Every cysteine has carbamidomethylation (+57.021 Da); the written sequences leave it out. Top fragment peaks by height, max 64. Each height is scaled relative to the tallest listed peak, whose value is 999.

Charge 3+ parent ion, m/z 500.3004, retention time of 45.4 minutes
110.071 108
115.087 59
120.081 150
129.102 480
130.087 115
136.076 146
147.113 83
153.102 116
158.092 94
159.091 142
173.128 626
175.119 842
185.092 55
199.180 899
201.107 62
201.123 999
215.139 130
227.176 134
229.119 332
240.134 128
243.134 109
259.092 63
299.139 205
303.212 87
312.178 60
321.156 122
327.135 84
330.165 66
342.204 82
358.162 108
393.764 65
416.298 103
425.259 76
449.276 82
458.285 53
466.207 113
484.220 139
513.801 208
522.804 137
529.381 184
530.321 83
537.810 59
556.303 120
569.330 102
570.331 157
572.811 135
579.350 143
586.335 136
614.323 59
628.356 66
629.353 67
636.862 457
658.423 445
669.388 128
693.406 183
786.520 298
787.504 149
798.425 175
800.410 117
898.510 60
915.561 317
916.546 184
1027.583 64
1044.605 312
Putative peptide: LIDIEEKEILRK
P(correct): 99%
Mods: none; Molecular formula: C67H119N17O21; Theoretical neutral mass: 1497.8766 Da; Precursor error: +1.8 ppm; Backbone bonds with an ion: 11 of 11; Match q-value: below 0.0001; Protein: Band 7 domain-containing protein (DPMN_008457, A0A9D4RZP2); Residues: 267-278; Species: Dreissena polymorpha; Neutral mass: 1497.879 Da
Peak identities:
mz,ion
147.113,y(1) +K
303.212,y(2) +R
416.298,y(3) +L
529.381,y(4) +I
658.423,y(5) +E
786.520,y(6) +K
393.764,y(6)^2+
915.561,y(7) +E
458.285,y(7)^2+
1044.605,y(8) +E
522.804,y(8)^2+
579.350,y(9)^2+ +I
636.862,y(10)^2+ +D
693.406,y(11)^2+ +I
227.176,b(2) +LI
342.204,b(3) +D
129.102,y(1)-18
130.087,y(1)-17
449.276,y(7)-18^2+
1027.583,y(8)-17
513.801,y(8)-18^2+
628.356,y(10)-17^2+
199.180,a(2)
358.162,int. DIE

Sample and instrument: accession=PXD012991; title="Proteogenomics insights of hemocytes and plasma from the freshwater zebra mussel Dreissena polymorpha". The specimen is from Dreissena polymorpha. For digestion, trypsin was used. MS used: Q Exactive.